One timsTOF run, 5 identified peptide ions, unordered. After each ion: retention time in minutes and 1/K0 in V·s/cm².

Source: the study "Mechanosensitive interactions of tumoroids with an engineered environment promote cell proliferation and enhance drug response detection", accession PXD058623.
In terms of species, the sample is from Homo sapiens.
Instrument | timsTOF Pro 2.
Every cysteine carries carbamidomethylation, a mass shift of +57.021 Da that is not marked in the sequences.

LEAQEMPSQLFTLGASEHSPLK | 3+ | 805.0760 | 35.1 min | 1.000
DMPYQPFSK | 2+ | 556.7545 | 23.6 min | 0.835
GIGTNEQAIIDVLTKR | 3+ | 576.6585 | 35.8 min | 0.804
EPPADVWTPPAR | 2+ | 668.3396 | 22.8 min | 0.925
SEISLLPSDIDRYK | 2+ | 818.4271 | 30.8 min | 1.062